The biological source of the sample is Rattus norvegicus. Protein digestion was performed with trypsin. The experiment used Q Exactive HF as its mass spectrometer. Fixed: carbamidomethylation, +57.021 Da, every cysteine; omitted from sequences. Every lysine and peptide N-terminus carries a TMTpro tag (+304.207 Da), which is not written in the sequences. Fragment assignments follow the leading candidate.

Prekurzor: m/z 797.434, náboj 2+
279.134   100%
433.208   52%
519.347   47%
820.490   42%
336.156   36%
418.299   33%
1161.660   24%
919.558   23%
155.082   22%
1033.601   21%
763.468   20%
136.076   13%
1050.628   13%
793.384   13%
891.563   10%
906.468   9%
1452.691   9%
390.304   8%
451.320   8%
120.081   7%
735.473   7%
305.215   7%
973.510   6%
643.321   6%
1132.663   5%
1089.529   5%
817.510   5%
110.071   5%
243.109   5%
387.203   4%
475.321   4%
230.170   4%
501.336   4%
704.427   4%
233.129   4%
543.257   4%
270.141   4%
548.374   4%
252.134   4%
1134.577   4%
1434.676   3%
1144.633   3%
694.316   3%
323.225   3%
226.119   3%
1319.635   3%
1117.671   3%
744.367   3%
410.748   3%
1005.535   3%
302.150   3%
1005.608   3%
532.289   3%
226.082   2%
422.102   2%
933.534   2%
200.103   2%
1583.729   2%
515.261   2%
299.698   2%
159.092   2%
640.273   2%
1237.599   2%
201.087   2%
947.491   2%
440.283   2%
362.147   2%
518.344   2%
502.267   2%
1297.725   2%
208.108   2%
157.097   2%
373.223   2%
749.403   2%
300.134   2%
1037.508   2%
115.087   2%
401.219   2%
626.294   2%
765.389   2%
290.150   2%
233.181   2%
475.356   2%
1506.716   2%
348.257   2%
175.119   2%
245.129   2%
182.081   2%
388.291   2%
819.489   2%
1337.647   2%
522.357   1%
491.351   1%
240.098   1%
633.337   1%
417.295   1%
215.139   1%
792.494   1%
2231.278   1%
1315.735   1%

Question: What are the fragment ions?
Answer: 182.081 [y1 +Y] | 279.134 [y2 +P] | 336.156 [y3 +G] | 433.208 [y4 +P] | 418.299 [b1 +I] | 519.347 [b2 +T] | 763.468 [b4 +PF] | 820.490 [b5 +G] | 919.558 [b6 +V] | 1033.601 [b7 +N] | 1161.660 [b8 +Q] | 1315.735 [b10 +PG] | 501.336 [b2-H2O] | 1144.633 [b8-NH3] | 1297.725 [b10-H2O] | 390.304 [a1] | 491.351 [a2] | 735.473 [a4] | 792.494 [a5] | 891.563 [a6] | 1005.608 [a7] | 155.082 [int(PG)] | 157.097 [int(GV)] | 226.119 [int(QP)] | 243.109 [int(NQ)] | 245.129 [int(PF)] | 252.134 [int(PGP)] | 302.150 [int(PFG)] | 401.219 [int(PFGV)] | 515.261 [int(PFGVN)] | 643.321 [int(PFGVNQ)] | 120.081 [immonium F] | 136.076 [immonium Y] | 305.215 [tag ion]

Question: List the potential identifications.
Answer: ITPFGVNQPGPY
Estimated probability: 99%